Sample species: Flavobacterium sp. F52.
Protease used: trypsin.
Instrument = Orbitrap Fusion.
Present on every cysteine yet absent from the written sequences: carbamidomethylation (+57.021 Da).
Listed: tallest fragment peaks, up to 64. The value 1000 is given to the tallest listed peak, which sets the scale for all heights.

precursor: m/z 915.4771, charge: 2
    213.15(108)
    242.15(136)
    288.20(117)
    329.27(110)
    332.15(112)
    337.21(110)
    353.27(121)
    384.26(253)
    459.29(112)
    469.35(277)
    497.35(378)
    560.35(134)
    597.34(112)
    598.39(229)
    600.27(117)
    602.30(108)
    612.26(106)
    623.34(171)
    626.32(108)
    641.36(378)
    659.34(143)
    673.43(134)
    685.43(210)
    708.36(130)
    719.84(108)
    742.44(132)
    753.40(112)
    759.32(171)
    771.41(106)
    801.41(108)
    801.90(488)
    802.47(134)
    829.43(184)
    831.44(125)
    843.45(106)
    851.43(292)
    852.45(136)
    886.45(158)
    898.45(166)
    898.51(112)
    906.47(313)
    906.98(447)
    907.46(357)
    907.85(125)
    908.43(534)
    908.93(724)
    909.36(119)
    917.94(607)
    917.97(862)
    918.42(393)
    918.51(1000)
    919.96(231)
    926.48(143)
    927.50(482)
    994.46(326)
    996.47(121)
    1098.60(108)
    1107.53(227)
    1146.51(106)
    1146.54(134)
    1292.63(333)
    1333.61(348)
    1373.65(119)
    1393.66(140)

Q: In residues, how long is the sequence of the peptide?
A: Peptide length = 19 residues.

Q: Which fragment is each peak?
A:
288.20,y2
829.43,y8
1333.61,y14
801.90,y17++
851.43,y18++
384.26,b4
497.35,b5
598.39,b6
685.43,b7
742.44,b8
898.45,y9-H2O
469.35,a5
906.47,parent-H2O++
906.98,parent-NH3++

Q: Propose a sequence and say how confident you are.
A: KVGVLTSGGDSPGMNAAIR (almost certain)

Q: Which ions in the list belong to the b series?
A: b4, b5, b6, b7 and b8.

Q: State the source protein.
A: ATP-dependent 6-phosphofructokinase (pfkA, A0A1G5HEW4, Flavobacterium anhuiense), residues 7 to 25.